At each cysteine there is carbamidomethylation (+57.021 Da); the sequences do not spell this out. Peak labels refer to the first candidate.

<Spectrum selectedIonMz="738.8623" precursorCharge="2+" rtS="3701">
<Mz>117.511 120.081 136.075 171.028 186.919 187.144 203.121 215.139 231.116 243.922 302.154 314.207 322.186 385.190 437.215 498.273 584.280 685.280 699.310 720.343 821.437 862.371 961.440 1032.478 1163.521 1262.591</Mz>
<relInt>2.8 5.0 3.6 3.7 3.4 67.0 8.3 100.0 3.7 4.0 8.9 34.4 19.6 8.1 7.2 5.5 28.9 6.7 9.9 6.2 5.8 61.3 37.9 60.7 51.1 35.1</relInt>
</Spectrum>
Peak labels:
120.081,immonium F
136.075,immonium Y
187.144,a2
203.121,internal VM-CO
215.139,b2
231.116,internal VM
302.154,internal VMA
314.207,b3
322.186,y2
437.215,y3
498.273,b5-H2O
584.280,y4
699.310,y5
862.371,y6
961.440,y7
1032.478,y8
1163.521,y9
1262.591,y10
Sequences that fit:
* TLVMAVYDFDRF - 99%
Molecular formula: C69H101N15O19S | Calculated monoisotopic mass: 1475.7119 Da | Protein match: Synaptotagmin-1 (SYT1, P21579) | Residues: 224-235

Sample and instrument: Species: Homo sapiens. Ion dissociation was performed by HCD.